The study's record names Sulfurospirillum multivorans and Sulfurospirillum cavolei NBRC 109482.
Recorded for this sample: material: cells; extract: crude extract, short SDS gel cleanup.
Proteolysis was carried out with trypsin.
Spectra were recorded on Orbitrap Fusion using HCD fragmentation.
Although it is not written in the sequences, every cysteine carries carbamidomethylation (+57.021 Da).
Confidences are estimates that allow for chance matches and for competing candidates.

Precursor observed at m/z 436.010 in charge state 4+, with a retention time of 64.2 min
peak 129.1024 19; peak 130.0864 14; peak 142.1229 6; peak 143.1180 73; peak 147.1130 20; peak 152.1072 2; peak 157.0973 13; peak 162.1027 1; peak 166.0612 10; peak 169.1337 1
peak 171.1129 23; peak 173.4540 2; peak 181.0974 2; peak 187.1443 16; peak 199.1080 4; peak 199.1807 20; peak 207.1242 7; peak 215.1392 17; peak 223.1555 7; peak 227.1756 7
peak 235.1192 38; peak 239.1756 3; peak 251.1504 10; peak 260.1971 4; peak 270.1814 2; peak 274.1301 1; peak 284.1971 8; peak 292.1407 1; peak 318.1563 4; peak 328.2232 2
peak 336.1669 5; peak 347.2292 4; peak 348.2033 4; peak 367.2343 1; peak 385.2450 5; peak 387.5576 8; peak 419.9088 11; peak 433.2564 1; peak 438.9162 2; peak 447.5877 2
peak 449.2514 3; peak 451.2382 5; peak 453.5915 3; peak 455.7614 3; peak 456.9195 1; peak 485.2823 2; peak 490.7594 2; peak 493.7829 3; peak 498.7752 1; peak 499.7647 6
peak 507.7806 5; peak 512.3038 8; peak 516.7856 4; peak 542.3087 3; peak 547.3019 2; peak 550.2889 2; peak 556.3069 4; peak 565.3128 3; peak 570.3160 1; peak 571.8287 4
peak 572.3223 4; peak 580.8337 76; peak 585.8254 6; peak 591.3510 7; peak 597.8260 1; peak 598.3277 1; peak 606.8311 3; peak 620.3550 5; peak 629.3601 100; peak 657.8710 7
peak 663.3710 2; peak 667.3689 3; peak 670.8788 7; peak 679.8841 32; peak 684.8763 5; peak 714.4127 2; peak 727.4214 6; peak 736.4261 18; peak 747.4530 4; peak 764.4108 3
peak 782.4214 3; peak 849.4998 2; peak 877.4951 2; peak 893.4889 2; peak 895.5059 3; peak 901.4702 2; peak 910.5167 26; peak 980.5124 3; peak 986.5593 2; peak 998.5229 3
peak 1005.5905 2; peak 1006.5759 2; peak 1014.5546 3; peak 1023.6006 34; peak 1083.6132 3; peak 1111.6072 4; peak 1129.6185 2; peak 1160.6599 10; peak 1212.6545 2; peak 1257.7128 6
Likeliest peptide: VGLITPHLYRPFSIK 99%
Elemental formula: C84H133N21O19
Monoisotopic mass: 1740.0087 Da
Bond coverage: 12 of 14
Stretches of unproven order: V1-G2, P11-F12
Peaks accounted for:
629.36 → y10^2+
580.83 → y9^2+
143.12 → int(GL-CO)
235.12 → int(PH)
1023.60 → y8
679.88 → y11^2+
910.52 → y7
171.11 → int(GL)
147.11 → y1
199.18 → int(LI-CO)
129.10 → a2
736.43 → y12^2+
215.14 → int(IT)
187.14 → int(IT-CO)
130.09 → y1-NH3
157.10 → b2
419.91 → y10^3+
1160.66 → y9
251.15 → int(HL)
284.20 → int(GLI)
512.30 → y8^2+
387.56 → y9^3+
591.35 → y5
223.16 → int(HL-CO)
207.12 → int(PH-CO)
670.88 → y11-H2O^2+
227.18 → int(LI)
727.42 → y12-H2O^2+
1257.71 → y10
385.25 → int(GLIT)
620.36 → y10-H2O^2+
336.17 → int(TPH)
572.32 → y9-NH3^2+
747.45 → y6
260.20 → y2
348.20 → int(PHL)
199.11 → int(TP)
318.16 → int(TPH-H2O)
347.23 → y3
571.83 → y9-H2O^2+
449.25 → int(ITPH)
453.59 → y11^3+
667.37 → int(PHLYR)
455.76 → y7^2+
1006.58 → y8-NH3
1005.59 → y8-H2O
270.18 → b3
893.49 → y7-NH3
181.10 → int(TP-H2O)
328.22 → int(LIT)
433.26 → int(LYR)
570.32 → int(HLYR)